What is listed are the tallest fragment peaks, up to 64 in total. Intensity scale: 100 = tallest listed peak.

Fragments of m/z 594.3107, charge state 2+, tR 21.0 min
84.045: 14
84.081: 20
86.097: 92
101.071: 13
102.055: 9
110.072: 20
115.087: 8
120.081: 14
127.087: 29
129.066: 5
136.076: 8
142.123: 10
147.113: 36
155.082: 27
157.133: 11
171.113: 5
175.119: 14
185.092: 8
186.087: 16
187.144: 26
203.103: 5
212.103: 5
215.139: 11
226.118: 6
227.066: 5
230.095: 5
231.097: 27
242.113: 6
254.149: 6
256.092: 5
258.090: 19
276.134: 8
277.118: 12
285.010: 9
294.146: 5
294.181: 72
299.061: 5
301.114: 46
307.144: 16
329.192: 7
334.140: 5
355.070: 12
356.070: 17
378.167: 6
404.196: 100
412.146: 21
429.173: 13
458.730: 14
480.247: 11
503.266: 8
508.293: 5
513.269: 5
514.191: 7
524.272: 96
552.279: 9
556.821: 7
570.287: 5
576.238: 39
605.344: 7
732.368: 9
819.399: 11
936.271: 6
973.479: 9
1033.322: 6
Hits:
* ITGPSGTAVPC[Carbamidomethyl]K | very high
Molecular formula: C50H86N14O17S
Calculated mass: 1186.6016 Da
Explained peaks: y3 = 404.196; imm. L/I = 86.097; y1 = 147.113; a2 = 187.144; imm. K-NH3 = 84.081; y2 = 307.144; y9^2+ = 458.730; y8 = 819.399; b2 = 215.139; y10 = 973.479; y7 = 732.368; y4 = 503.266; b3-H2O = 254.149; GPS internal = 242.113; b6 = 513.269

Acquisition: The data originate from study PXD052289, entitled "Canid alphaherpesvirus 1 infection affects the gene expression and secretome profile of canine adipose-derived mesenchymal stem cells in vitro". The material is from Canis lupus familiaris. Sample details: material: secretome (conditioned medium) of adipose-derived mesenchymal stem cells; medium: DMEM low glucose. For digestion, trypsin was used. The instrument in this experiment was Q Exactive Plus.